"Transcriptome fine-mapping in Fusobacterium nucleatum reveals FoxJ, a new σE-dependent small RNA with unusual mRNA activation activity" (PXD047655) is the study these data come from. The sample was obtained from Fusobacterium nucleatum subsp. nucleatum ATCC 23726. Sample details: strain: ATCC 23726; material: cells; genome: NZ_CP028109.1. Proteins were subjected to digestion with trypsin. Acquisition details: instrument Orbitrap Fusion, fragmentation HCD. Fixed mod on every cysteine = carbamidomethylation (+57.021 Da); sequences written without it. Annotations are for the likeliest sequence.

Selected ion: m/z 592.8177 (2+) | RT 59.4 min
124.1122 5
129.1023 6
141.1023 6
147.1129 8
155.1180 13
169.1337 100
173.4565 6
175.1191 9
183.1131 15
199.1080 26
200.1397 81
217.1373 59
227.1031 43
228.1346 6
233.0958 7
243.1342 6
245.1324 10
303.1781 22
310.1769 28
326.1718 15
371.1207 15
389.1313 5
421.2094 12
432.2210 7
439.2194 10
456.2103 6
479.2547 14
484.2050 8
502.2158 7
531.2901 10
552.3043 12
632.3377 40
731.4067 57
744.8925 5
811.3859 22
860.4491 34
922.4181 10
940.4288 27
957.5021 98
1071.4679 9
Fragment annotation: y1 +R (175.1191), y2 +Q (303.1781), y3 +E (432.2210), y4 +V (531.2901), y5 +T (632.3377), y6 +V (731.4067), y7 +E (860.4491), y8 +P (957.5021), y8++ (479.2547), b2 +NI (228.1346), a2 (200.1397), PE-CO internal (199.1080), PE internal (227.1031), PEV internal (326.1718)
Peptide matches:
#1 NIPEVTVEQR, probability 0.99
Mods: none; Error: +1.0 ppm; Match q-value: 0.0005; Taxon: Fusobacterium nucleatum; Neutral mass: 1183.621 Da; Order taken from the database: N1-I2
Further peaks fit a co-eluting peptide: LMEGSDLEYK (2+), giving y1 (147.1129), b2 (245.1324), y2 (310.1769), y3 (439.2194), y4 (552.3043), y7 (811.3859), y8 (940.4288), y9 (1071.4679)